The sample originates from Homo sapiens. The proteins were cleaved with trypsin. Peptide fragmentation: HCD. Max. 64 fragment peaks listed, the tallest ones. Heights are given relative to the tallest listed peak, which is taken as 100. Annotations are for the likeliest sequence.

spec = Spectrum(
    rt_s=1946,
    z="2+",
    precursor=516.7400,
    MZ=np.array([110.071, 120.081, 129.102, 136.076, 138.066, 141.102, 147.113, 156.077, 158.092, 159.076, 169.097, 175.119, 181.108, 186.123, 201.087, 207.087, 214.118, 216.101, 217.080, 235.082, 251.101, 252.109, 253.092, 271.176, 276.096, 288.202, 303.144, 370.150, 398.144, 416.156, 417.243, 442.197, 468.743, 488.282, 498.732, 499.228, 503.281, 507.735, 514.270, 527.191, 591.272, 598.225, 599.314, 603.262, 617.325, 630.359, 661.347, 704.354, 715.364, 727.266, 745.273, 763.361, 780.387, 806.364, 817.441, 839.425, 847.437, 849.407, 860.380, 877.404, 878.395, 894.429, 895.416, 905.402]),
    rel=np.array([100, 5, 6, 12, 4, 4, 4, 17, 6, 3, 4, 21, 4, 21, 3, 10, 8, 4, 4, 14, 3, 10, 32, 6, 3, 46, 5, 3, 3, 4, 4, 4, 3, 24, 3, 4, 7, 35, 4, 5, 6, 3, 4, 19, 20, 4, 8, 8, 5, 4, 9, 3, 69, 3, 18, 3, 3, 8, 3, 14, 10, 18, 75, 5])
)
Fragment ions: 110.071 (H immonium), 895.416 (y7), 780.387 (y6), 288.202 (y2), 507.735 (precursor-H2O++), 253.092 (b2), 488.282 (y4), 175.119 (y1), 617.325 (y5), 877.404 (y7-H2O), 235.082 (b2-H2O), 136.076 (Y immonium), 878.395 (y7-NH3), 745.273 (b6), 271.176 (y2-NH3), 158.092 (y1-NH3), 527.191 (b4-H2O), 599.314 (y5-H2O), 416.156 (b3), 417.243 (y3), 727.266 (b6-H2O), 201.087 (EA internal), 398.144 (b3-H2O), 598.225 (b5-H2O), 763.361 (y6-NH3)
Putative IDs:
#1 HN[Deamidated]YEAELR - 99%
Modified residues: deamidation on N2
Explained intensity: 67%
Backbone bonds with an ion: 7 of 7
From protein: HLA class II histocompatibility antigen, DQ beta 2 chain (HLA-DQB2, P05538)
Protein positions: 112-119